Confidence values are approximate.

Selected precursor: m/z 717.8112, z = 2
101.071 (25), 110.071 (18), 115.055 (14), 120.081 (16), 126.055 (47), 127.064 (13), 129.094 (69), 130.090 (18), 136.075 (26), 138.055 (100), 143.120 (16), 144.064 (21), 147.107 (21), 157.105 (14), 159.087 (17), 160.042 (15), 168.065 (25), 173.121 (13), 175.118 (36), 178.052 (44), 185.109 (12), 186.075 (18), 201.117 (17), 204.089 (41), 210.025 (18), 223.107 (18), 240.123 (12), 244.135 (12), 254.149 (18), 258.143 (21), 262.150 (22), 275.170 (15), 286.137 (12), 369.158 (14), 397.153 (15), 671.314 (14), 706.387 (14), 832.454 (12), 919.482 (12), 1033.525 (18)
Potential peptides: {"LGDASDTEAVDGER": "tentative", "MC(cam)C(cam)SRGYKTDR as its M+1 isotope": "speculative"}
More than one sequence is compatible with the scan.
Fragment annotation under the best match: 175.118 = y1, 258.143 = a3, 143.120 = a2, 286.137 = b3

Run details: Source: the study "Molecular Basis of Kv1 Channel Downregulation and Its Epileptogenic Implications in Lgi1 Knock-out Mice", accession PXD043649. The sample was sourced from Mus musculus. Conditions of this sample: extract: anti-Kv1.2 immunoprecipitate (CHAPS-solubilised). Peptides were generated by digestion with trypsin. Instrument for these spectra: Q Exactive.